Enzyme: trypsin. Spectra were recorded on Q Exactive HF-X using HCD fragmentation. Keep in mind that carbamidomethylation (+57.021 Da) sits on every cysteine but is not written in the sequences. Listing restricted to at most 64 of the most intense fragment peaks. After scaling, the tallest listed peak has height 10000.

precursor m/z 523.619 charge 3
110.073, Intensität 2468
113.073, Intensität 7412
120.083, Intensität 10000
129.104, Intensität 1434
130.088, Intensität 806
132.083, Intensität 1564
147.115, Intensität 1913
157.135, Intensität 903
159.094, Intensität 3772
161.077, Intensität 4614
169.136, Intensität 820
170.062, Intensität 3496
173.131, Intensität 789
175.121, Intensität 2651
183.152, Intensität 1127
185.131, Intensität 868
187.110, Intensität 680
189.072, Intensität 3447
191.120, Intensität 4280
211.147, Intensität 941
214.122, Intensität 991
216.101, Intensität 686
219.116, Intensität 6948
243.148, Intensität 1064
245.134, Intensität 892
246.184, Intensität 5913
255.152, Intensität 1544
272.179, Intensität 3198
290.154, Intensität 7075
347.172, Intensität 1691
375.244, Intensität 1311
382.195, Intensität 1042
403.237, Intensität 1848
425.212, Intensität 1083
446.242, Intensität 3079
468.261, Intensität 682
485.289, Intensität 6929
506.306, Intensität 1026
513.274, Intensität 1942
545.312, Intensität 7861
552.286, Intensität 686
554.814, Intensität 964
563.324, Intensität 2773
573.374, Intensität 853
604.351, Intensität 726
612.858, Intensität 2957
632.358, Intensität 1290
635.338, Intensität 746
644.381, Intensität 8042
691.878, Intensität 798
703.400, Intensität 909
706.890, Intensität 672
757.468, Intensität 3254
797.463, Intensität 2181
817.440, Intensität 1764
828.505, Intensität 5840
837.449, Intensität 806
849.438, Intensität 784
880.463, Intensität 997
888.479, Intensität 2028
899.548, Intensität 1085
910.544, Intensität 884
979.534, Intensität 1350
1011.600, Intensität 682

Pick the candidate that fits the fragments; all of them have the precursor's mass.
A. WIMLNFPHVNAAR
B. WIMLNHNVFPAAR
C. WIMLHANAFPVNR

C, WIMLHANAFPVNR. Ion types: b and y; matched: 4 for A, 4 for B and 10 for C.

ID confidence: 0.99
What each peak is: {"120.083": "imm(F)", "485.289": "y4", "159.094": "imm(W)", "272.179": "a2", "175.121": "y1", "110.073": "imm(H)", "888.479": "y8", "513.274": "y9 2+", "817.440": "y7", "632.358": "y5", "425.212": "b7-NH3 2+", "243.148": "y4 2+", "382.195": "int(MLH)", "703.400": "y6", "691.878": "y12 2+", "635.338": "y11 2+", "468.261": "y4-NH3"}
Another precursor seems to contribute: FAALVVVGDR (2+, m/z 523.81): b2 219.116, b3 290.154, y3 347.172, b4 403.237, y4 446.242, y5 545.312, y6 644.381, b8 757.468, y8 828.505, y9 899.548